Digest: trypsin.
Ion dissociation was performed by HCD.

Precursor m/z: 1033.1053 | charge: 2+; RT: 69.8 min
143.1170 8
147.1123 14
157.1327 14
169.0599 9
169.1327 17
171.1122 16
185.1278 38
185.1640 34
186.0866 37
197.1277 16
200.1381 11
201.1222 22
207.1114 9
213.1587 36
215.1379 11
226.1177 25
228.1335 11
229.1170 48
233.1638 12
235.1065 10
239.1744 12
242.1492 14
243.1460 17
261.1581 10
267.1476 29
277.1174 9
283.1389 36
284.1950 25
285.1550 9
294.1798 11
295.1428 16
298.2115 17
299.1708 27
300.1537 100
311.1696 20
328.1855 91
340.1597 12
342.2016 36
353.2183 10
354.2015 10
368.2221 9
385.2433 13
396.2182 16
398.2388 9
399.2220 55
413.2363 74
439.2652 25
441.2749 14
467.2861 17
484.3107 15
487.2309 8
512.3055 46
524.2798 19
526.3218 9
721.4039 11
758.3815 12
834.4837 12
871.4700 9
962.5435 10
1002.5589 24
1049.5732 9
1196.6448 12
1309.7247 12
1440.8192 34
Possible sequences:
#1 VLDLAIPVNKPGQLQSFLL (75%)
Observed mass: 2064.196 Da
Assigned peaks: 300.1537 -> DLA internal | 328.1855 -> b3 | 413.2363 -> LDLA internal | 512.3055 -> b5 | 283.1389 -> PGQ internal | 342.2016 -> LDL internal | 213.1587 -> b2 | 1440.8192 -> y13 | 185.1640 -> a2 | 299.1708 -> GQL internal | 439.2652 -> PVNK internal | 1002.5589 -> y9 | 311.1696 -> PVN internal | 524.2798 -> PGQLQ internal | 298.2115 -> LAI internal | 484.3107 -> a5